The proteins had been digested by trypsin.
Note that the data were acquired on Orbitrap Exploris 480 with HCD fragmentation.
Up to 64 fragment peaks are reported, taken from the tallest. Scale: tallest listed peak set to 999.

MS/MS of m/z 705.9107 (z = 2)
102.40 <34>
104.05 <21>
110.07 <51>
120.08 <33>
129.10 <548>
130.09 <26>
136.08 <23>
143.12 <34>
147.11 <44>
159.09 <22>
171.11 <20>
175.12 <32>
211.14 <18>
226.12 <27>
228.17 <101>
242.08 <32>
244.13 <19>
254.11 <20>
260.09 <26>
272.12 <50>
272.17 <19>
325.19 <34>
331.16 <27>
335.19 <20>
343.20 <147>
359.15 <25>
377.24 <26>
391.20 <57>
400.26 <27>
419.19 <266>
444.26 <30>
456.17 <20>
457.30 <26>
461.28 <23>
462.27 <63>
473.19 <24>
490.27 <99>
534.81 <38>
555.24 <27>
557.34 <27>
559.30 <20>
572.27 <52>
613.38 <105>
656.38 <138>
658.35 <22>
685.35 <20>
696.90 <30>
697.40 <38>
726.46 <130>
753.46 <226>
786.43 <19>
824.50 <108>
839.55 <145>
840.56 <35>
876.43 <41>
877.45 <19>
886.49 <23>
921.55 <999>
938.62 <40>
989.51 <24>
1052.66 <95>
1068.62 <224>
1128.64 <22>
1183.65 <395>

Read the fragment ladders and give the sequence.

The neutral mass is 1409.807 Da for the 2+ precursor at m/z 705.9107.

y-ion ladder, read starting at the C-terminus, from H2O plus a proton (19.018):
y1 175.12: +156.10 = R
y2 272.17: +97.05 = P
y4 444.26: +172.09 = a gap consistent with A + T
y5 557.34: +113.08 = L/I
y7 753.46: +196.12 = a gap consistent with P + V
y8 824.50: +71.04 = A
y9 921.55: +97.05 = P
y11 1183.65: +262.10 = a gap consistent with D + F, or M + M
Subtract the last y ion from the whole peptide (MH+): 227.16 = a gap consistent with K + V

b ions: N-terminus first, starting mass one proton (1.007):
b2 228.17: +227.16 = a gap consistent with K + V
b3 343.20: +115.03 = D
b4 490.27: +147.07 = F
b6 658.35: +168.08 = a gap consistent with A + P
b? 1068.62: +410.27 = an open gap
Remaining mass between the last b ion and MH+ - H2O: 324.18 = an open gap

The complement of y 444.26 lies 101.06 from b 1068.62: T
The complement of y 272.17 lies 71.03 from b 1068.62: A

Combined: [227.16 Da]DFPA[196.12 Da]LTAPR. These steps give only the mass of each gap. L = Leu or Ile.

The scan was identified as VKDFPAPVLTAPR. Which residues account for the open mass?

- VK: calculated 227.163, observed 227.16
- PV: calculated 196.121, observed 196.12
Calculated mass 1409.803 Da; observed 1409.807 Da.

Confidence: very high, 99%
Fragment ions: 921.55 (y9) | 1183.65 (y11) | 753.46 (y7) | 1068.62 (b10) | 343.20 (b3) | 656.38 (y12++) | 824.50 (y8) | 228.17 (b2) | 490.27 (b4) | 462.27 (a4) | 391.20 (internal KDF) | 697.40 (parent-NH3++) | 534.81 (b10++) | 325.19 (b3-H2O) | 120.08 (immonium F) | 175.12 (y1) | 444.26 (y4) | 696.90 (parent-H2O++) | 557.34 (y5) | 377.24 (y7++) | 461.28 (y9++) | 658.35 (b6) | 272.17 (y2) | 244.13 (internal KD) | 211.14 (b2-NH3)
Another precursor seems to contribute: DSGVNVIIGVRPGK/2 at m/z 705.91, with 147.11 (y1) | 260.09 (b3) | 359.15 (b4) | 572.27 (b6) | 613.38 (y6) | 685.35 (b7) | 726.46 (y7) | 839.55 (y8) | 938.62 (y9) | 1052.66 (y10)